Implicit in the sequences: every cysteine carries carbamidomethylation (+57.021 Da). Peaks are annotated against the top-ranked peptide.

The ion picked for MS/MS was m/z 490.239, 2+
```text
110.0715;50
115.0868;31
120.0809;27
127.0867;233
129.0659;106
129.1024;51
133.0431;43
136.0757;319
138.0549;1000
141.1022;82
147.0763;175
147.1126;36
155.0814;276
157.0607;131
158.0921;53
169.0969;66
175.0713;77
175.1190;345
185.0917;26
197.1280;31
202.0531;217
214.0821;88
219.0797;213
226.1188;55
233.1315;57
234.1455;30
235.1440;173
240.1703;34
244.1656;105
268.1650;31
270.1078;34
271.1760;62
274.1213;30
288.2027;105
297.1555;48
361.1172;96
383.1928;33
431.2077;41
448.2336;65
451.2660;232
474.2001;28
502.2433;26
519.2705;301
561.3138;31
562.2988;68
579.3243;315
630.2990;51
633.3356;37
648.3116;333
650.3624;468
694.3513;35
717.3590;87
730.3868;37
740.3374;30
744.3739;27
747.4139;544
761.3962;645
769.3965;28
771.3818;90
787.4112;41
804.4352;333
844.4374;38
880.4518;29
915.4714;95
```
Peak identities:
- y1+ +R, 175.1190
- y2+ +L, 288.2027
- y3+ +C, 448.2336
- y4+ +A, 519.2705
- y5+ +E, 648.3116
- y6+ +L, 761.3962
- b2+ +AM[+15.9949], 219.0797
- y1-NH3+, 158.0921
- y2-NH3+, 271.1760
- y3-NH3+, 431.2077
- y4-NH3+, 502.2433
- y5-H2O+, 630.2990
- y6-NH3+, 744.3739
- y7-CH4SO+, 844.4374
- b2-CH4SO+, 155.0814
- b3-CH4SO+, 268.1650
- int. EAC, 361.1172
- int. LEAC, 474.2001
- imm(C(cam)), 133.0431
Possible sequences:
* AM[+15.9949]LEACLR [0.99]
Molecular formula: C39H70N12O13S2
Intensity explained: 32%
Bonds covered: 6 of 7
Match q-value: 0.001
Precursor neutral mass: 978.463 Da
Order taken from the database: A1-M2

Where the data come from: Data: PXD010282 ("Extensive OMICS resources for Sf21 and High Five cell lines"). Species listed for the study: Spodoptera frugiperda and Trichoplusia ni. Sample details: strain: Sf21; material: cells; extract: tryptic peptides, high pH reversed-phase prefractionated; method: MaxQuant Andromeda peak list, HCD FTMS. The protease used was trypsin. Fragment peaks have been charge-reduced to 1+ wherever their charge could be determined.